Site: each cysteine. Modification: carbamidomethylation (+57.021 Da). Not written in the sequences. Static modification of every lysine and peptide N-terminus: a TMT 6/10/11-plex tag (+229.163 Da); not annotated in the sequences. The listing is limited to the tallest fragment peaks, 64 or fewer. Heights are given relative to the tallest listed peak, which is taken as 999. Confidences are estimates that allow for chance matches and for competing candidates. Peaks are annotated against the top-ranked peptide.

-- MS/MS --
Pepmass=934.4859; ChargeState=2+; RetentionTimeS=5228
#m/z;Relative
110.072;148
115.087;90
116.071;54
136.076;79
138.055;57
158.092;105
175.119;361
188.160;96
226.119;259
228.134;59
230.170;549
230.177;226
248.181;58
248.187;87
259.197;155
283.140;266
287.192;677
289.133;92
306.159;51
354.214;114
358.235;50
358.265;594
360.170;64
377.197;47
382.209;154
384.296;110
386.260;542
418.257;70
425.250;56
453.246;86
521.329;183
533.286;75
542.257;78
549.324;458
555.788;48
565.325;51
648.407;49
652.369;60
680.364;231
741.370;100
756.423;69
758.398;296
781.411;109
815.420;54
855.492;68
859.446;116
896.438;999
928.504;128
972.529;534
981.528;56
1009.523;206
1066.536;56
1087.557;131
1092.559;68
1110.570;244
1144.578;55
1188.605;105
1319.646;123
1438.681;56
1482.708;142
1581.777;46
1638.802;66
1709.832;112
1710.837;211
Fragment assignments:
mz,ion
175.119,y1 +R
306.159,y2 +M
377.197,y3 +A
533.286,y5 +GV
758.398,y7 +PQ
859.446,y8 +T
972.529,y9 +I
1087.557,y10 +D
1188.605,y11 +T
1319.646,y12 +M
1482.708,y13 +Y
1581.777,y14 +V
287.192,b1 +G
386.260,b2 +V
549.324,b3 +Y
680.364,b4 +M
781.411,b5 +T
896.438,b6 +D
1009.523,b7 +I
1110.570,b8 +T
158.092,y1-NH3
289.133,y2-NH3
360.170,y3-NH3
741.370,y7-NH3
1092.559,b8-H2O
259.197,a1
358.265,a2
521.329,a3
652.369,a4
981.528,a7
226.119,int PQ
228.134,int GVA
283.140,int PQG
382.209,int PQGV
453.246,int PQGVA
136.076,imm Y
230.170,intact tag
Putative peptide: GVYMTDITPQGVAMR [very high]
Elemental formula: C78[13C]4H135N20[15N]O24S2
Precursor mass error: +2.0 ppm
Intensity explained: 78%
Observed mass: 1866.957 Da
Order taken from the database: P9-Q10, G11-V12

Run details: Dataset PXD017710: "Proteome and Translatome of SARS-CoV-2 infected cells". The sample was taken from Homo sapiens. Sample details: run type: fraction series; material: cells; fraction: 5. Protease: trypsin. Acquisition: HCD on Q Exactive HF.